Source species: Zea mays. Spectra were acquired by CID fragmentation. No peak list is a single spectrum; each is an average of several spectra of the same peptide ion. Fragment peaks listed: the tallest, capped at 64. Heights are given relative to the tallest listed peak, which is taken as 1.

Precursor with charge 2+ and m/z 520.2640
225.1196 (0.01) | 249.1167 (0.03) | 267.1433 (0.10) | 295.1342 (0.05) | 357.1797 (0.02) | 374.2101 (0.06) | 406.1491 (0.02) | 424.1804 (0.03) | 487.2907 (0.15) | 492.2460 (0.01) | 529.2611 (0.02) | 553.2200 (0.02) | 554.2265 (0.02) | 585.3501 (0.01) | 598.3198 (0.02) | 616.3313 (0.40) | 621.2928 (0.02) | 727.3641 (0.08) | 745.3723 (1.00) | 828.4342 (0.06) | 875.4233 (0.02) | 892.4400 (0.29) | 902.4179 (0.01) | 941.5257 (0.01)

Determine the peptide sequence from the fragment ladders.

Precursor m/z = 520.2640, charge = 2+, neutral mass = 1038.513 Da.

y series, reading in from the C-terminus, initial value water plus a proton (19.018):
y 374.2101: +355.1923 = an unread stretch
y 487.2907: +113.0806 = L/I
y 616.3313: +129.0406 = E
y 745.3723: +129.0410 = E
y 892.4400: +147.0677 = F
From the end of the y ladder to the whole peptide (MH+): 147.08 = F

b ladder from the N-terminus, baseline proton = 1.007:
b 424.1804: +423.1731 = an unread stretch
b 553.2200: +129.0396 = E

Partial sequence: FFEEL[gap 355.1923]. L stands for leucine or isoleucine, which have the same mass.

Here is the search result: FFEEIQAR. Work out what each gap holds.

355.1923: QAR, 355.197 by calculation
Whole peptide: calculated 1038.513 Da, measured 1038.513.

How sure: secure, 99%
Labelled peaks:
267.1433	a2
357.1797	y3-NH3
374.2101	y3
406.1491	FEE internal
424.1804	b3
487.2907	y4
553.2200	b4
598.3198	y5-H2O
616.3313	y5
727.3641	y6-H2O
745.3723	y6
892.4400	y7